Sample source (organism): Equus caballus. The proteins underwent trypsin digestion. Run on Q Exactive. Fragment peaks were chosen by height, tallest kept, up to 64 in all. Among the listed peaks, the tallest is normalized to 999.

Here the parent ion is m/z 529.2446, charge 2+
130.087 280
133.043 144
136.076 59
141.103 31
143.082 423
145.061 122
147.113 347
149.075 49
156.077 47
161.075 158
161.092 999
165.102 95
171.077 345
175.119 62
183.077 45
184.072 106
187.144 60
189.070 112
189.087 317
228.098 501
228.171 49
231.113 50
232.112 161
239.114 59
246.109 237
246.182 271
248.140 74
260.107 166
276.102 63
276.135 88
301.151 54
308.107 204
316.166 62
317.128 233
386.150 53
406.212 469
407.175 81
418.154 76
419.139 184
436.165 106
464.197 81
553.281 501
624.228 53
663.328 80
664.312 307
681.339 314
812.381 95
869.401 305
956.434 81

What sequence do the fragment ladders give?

The uncharged mass of the precursor at m/z 529.2446 (2+) is 1056.475 Da.

y series, C-terminal residue first, counted from water plus a proton (19.018):
y1 147.113: +128.095 = K
y2 246.182: +99.069 = V
y3 406.212: +160.030 = C(+57.02)
y4 553.281: +147.069 = F
y5 681.339: +128.058 = Q
y6 812.381: +131.042 = M
y7 869.401: +57.020 = G
y8 956.434: +87.033 = S
Remainder from the last y ion to MH+: 101.05 = T

b ions: N-terminus first, starting mass one proton (1.007):
b2 189.087: +188.080 = a gap consistent with G + M, or S + T
b3 246.109: +57.022 = G

We match the spectrum to TSGMQFC(cam)VK, calculated mass 1056.473 Da.

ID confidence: 99%
Fragment matches: y1-NH3 130.09, imm. C(cam) 133.04, internal-SG 145.06, y1 147.11, internal-GM-CO 161.08, a2 161.09, b2-H2O 171.08, internal-GM 189.07, b2 189.09, b3-H2O 228.10, y2-H2O 228.17, internal-MQ-CO 232.11, b3 246.11, y2 246.18, internal-QF-CO 248.14, internal-MQ 260.11, internal-SGM 276.10, internal-QF 276.14, internal-FC(cam) 308.11, internal-GMQ 317.13, y3 406.21, internal-MQF 407.18, internal-QFC(cam) 436.17, internal-GMQF 464.20, y4 553.28, y5-NH3 664.31, y5 681.34, y6 812.38, y7 869.40, y8 956.43